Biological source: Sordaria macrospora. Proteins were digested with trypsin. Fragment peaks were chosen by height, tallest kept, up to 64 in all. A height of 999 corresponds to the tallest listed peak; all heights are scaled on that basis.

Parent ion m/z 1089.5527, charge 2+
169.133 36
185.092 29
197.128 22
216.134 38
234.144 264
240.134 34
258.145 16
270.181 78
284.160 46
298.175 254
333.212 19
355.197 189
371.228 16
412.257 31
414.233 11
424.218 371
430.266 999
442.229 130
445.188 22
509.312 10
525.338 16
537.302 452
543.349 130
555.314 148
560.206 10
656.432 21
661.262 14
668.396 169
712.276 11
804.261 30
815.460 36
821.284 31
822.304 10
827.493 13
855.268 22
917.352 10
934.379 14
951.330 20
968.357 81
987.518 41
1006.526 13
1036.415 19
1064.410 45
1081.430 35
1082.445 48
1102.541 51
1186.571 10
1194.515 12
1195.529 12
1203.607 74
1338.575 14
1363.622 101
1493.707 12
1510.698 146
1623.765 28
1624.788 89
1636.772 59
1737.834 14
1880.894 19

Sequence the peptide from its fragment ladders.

Charge 2+ and m/z 1089.5527 put the neutral mass of the precursor at 2177.091 Da.

The y ladder begins at 19.018 (water plus a proton) and is read from the C-terminus:
y2 234.144: +215.126 = tentatively K + S, order unknown
y3 333.212: +99.068 = V
y4 430.266: +97.054 = P
y5 543.349: +113.083 = L/I
y6 656.432: +113.083 = L/I
y8 827.493: +171.061 = tentatively G + N, order unknown
y9 987.518: +160.025 = C(+57.02)
y10 1102.541: +115.023 = D
y11 1203.607: +101.066 = T
y12 1363.622: +160.015 = C(+57.02)
y13 1510.698: +147.076 = F
y14 1623.765: +113.067 = L/I
MH+ - last y ion: 554.33 = a gap of unknown composition

Here is the b series, read from the N-terminus and starting from a proton (1.007):
b2 185.092: +184.085 = tentatively P + S, order unknown
b3 298.175: +113.083 = L/I
b4 355.197: +57.022 = G
b5 442.229: +87.032 = S
b6 555.314: +113.085 = L/I
b7 668.396: +113.082 = L/I
b8 815.460: +147.064 = F

From these steps alone: {184.085}LGSLLFC[Carbamidomethyl]TDC[Carbamidomethyl]{171.061}LLPV{215.126}. Any L could be I.

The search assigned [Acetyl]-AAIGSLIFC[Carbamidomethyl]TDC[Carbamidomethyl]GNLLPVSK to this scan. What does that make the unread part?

[Acetyl]-AA weighs 184.085, for the gap of 184.085.
GN weighs 171.064, for the gap of 171.061.
SK weighs 215.127, for the gap of 215.126.
The peptide's calculated mass is 2177.086 Da.

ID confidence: 99%
Annotation: 430.27 y4+; 537.30 b6-H2O+; 424.22 b5-H2O+; 234.14 y2+; 298.18 b3+; 355.20 b4+; 668.40 b7+; 555.31 b6+; 1510.70 y13+; 442.23 b5+; 543.35 y5+; 1363.62 y12+; 270.18 a3+; 1203.61 y11+; 1102.54 y10+; 284.16 int. PVS; 987.52 y9+; 216.13 y2-H2O+; 815.46 b8+; 169.13 int. PV-CO; 240.13 int. IGS-H2O; 412.26 y4-H2O+; 185.09 b2+; 1623.77 y14+; 197.13 int. PV; 445.19 int. C[Carbamidomethyl]GNL; 656.43 y6+; 333.21 y3+; 525.34 y5-H2O+; 258.15 int. IGS; 371.23 int. IGSL; 827.49 y8+; 414.23 a5+; 1186.57 y11-NH3+